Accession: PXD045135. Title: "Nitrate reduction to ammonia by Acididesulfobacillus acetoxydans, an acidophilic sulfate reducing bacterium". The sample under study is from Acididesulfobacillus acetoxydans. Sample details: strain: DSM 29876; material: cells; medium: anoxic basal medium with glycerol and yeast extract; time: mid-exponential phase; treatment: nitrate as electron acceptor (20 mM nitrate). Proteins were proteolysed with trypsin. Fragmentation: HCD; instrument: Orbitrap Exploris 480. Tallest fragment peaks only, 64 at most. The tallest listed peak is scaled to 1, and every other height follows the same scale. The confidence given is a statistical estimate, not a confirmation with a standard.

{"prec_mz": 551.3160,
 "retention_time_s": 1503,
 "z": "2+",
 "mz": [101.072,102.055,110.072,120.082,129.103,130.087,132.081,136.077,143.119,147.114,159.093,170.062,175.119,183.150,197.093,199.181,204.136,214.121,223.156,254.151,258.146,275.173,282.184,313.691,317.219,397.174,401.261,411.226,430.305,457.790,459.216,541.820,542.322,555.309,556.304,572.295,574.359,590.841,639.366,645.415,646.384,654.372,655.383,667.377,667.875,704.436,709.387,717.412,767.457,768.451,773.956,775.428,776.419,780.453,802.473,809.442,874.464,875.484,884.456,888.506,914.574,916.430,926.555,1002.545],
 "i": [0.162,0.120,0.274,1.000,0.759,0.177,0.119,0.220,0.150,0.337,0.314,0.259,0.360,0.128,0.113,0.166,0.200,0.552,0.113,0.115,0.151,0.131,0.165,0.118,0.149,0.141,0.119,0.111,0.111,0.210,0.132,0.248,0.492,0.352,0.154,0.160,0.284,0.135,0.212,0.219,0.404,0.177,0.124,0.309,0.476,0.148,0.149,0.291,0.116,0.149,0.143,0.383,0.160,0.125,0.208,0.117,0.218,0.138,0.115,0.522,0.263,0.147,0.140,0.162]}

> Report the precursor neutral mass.
First m/z − 1.00728, then × 2: 1100.617 Da.

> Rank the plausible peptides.
VNLETDLIGK
Conf.: 0.99
Not ruled out: n/a

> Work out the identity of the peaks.
y1: 147.114
y2: 204.136
y3: 317.219
y4: 430.305
y6: 646.384
y7: 775.428
y8: 888.506
y9: 1002.545
b2: 214.121
y1-H2O: 129.103
y1-NH3: 130.087
b2-NH3: 197.093
imm. E: 102.055

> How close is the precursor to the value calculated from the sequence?
The calculated m/z comes out at 551.3111, for an error of +8.8 ppm.

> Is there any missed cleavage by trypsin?
Missed cleavages: none.